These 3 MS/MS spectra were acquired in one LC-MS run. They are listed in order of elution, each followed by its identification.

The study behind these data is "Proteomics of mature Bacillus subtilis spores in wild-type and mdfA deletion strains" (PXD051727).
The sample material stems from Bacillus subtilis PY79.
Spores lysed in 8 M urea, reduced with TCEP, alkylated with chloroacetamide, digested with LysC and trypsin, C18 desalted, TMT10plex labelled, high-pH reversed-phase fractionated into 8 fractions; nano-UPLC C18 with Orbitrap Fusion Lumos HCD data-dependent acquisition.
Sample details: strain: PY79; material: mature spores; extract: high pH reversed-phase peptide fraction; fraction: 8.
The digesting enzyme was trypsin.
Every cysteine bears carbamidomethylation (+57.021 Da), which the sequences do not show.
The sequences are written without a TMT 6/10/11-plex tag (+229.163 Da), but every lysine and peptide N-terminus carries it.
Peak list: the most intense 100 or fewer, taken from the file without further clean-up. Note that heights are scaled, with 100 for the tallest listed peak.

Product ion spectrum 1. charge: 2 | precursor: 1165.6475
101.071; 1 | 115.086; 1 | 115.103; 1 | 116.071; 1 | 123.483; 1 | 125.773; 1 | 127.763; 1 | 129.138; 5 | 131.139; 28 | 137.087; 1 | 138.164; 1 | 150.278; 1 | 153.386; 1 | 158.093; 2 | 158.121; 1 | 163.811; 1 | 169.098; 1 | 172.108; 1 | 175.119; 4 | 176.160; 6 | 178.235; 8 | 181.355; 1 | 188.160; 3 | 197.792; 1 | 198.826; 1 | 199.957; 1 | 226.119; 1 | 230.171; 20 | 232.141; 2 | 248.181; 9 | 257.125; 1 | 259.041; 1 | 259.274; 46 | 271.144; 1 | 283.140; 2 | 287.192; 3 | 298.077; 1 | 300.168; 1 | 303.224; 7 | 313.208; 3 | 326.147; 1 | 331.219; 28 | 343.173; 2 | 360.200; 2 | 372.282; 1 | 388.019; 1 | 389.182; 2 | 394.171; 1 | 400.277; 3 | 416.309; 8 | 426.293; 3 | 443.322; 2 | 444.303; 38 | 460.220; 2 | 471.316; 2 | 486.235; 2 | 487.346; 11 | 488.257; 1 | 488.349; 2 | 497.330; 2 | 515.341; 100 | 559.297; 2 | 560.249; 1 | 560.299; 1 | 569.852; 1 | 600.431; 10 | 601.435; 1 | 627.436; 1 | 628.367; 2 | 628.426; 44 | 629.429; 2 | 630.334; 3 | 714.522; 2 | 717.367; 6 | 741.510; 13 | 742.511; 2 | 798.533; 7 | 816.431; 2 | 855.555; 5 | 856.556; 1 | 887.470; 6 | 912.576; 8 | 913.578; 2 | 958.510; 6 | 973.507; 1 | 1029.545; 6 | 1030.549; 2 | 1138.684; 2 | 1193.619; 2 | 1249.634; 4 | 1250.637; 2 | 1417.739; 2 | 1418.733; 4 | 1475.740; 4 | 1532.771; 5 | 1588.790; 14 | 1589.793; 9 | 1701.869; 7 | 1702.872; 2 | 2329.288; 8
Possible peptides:
1) TLAIIGGGPAGYAAAVSAAQQGR isolated at M+1	0.99
Backbone bonds with an ion: 20 of 22
Fragment annotation: y1 (175.119), y2 (232.141), y3 (360.200), y4 (488.257), y5 (559.297), y6 (630.334), y7 (717.367), y8 (816.431), y9 (887.470), y10 (958.510), y11 (1029.545), y13 (1249.634), y18 (1588.790), y19 (1701.869), b1 (331.219), b2 (444.303), b3 (515.341), b4 (628.426), b5 (741.510), b6 (798.533), b7 (855.555), b8 (912.576), y1-NH3 (158.093), y3-NH3 (343.173), b2-H2O (426.293), b3-H2O (497.330), a1 (303.224), a2 (416.309), a3 (487.346), a4 (600.431), parent (2329.288), int(PA) (169.098), int(GPA) (226.119), int(QQ) (257.125), int(AAQ) (271.144), int(GGPA) (283.140), int(PAGY) (389.182), int(PAGYA) (460.220), imm. Q (101.071), cleaved tag (230.171), tag reporter (129.138), tag reporter (131.139), a3 isotope (488.349), y5 isotope (560.299), a4 isotope (601.435), b4 isotope (629.429), b5 isotope (742.511), b7 isotope (856.556), b8 isotope (913.578), y11 isotope (1030.549), y13 isotope (1250.637), y18 isotope (1589.793), y19 isotope (1702.872)

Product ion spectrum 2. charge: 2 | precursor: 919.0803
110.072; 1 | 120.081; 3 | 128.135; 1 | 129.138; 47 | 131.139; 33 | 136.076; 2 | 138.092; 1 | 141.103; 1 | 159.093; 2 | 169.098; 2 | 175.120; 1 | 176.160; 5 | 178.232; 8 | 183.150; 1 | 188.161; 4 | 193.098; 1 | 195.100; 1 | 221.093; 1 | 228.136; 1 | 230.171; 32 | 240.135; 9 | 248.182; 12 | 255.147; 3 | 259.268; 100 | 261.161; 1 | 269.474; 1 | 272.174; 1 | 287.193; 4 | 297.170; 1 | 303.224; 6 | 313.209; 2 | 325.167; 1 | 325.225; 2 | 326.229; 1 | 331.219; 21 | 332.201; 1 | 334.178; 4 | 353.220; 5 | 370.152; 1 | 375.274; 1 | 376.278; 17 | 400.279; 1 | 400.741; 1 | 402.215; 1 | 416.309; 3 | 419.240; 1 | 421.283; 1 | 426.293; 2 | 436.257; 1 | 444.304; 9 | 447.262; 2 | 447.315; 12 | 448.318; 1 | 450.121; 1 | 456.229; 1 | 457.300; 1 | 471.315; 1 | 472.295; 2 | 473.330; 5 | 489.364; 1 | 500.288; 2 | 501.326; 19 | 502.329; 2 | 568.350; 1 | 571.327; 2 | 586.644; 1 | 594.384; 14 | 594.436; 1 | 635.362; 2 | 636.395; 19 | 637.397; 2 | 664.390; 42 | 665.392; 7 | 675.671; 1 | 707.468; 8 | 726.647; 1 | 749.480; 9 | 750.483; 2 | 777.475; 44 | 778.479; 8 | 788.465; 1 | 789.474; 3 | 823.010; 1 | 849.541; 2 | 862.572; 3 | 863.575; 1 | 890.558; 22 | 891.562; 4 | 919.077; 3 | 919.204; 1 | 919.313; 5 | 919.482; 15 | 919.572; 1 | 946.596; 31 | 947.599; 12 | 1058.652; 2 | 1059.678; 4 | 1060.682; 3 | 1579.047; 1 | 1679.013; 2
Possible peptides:
1) TIGYLIPAALFAK isolated at M+1	0.99
Backbone bonds with an ion: 12 of 12
Fragment annotation: y1 (376.278), y2 (447.315), y3 (594.384), y4 (707.468), y6 (849.541), y7 (946.596), y8 (1059.678), b1 (331.219), b2 (444.304), b3 (501.326), b4 (664.390), b5 (777.475), b6 (890.558), b8 (1058.652), b2-H2O (426.293), a1 (303.224), a2 (416.309), a3 (473.330), a4 (636.395), a5 (749.480), int(PA-CO) (141.103), int(PA) (169.098), int(GY-CO) (193.098), int(GY) (221.093), int(PAA) (240.135), int(LF) (261.161), int(ALF) (332.201), int(IGY) (334.178), int(IPAA) (353.220), int(IGYL) (447.262), int(PAALF) (500.288), int(PAALFA) (571.327), imm. F (120.081), imm. Y (136.076), cleaved tag (230.171), tag reporter (128.135), tag reporter (129.138), tag reporter (131.139), y2 isotope (448.318), b3 isotope (502.329), a4 isotope (637.397), b4 isotope (665.392), a5 isotope (750.483), b5 isotope (778.479), b6 isotope (891.562), y7 isotope (947.599), y8 isotope (1060.682)

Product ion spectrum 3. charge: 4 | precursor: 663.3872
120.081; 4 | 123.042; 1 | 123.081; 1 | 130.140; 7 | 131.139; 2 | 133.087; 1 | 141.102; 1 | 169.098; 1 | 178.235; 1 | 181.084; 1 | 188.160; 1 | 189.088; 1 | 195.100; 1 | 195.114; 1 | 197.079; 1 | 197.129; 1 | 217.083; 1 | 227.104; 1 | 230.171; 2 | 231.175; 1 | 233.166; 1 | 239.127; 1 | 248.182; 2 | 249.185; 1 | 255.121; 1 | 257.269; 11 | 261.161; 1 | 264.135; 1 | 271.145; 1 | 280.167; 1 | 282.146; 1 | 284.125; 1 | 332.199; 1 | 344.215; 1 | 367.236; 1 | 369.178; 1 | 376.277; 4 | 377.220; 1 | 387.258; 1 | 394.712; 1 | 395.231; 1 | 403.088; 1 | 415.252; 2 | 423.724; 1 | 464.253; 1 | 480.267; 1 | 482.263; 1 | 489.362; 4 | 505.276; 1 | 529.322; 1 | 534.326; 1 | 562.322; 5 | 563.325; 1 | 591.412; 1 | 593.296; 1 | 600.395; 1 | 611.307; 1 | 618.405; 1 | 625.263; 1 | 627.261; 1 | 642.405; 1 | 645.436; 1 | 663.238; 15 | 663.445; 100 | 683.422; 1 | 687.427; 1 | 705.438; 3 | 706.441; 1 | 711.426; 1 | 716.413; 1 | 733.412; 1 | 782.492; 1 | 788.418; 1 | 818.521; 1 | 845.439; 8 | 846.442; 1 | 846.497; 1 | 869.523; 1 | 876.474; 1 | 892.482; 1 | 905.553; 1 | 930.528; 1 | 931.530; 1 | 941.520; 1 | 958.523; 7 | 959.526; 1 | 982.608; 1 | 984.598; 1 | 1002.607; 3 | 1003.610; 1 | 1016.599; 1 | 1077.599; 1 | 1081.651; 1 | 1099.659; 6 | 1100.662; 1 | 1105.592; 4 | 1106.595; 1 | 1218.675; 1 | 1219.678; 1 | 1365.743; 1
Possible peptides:
1) NAFPEGLFIFLAPPSLSELK isolated at M+2	0.99
Backbone bonds with an ion: 17 of 19
Fragment annotation: y1 (376.277), y2 (489.362), y3 (618.405), y4 (705.438), y5 (818.521), y6 (905.553), y7 (1002.607), y8 (1099.659), b1 (344.215), b2 (415.252), b3 (562.322), b5 (788.418), b6 (845.439), b7 (958.523), b8 (1105.592), b9 (1218.675), b10 (1365.743), y3-H2O (600.395), y4-H2O (687.427), y7-H2O (984.598), y8-H2O (1081.651), a2 (387.258), a3 (534.326), a7 (930.528), a8 (1077.599), int(AP-CO) (141.102), int(AP) (169.098), int(SE-CO) (189.088), int(PP) (195.114), int(SE) (217.083), int(PE) (227.104), int(LF-CO) (233.166), int(LF) (261.161), int(PPS-H2O) (264.135), int(PPS) (282.146), int(PEG) (284.125), int(FLA) (332.199), int(PPSL) (395.231), int(PPSLS) (482.263), int(PPSLSE) (611.307), imm. F (120.081), cleaved tag (230.171), tag reporter (130.140), tag reporter (131.139), cleaved tag isotope (231.175), b3 isotope (563.325), y4 isotope (706.441), b6 isotope (846.442), a7 isotope (931.530), b7 isotope (959.526), y7 isotope (1003.610), y8 isotope (1100.662), b8 isotope (1106.595), b9 isotope (1219.678)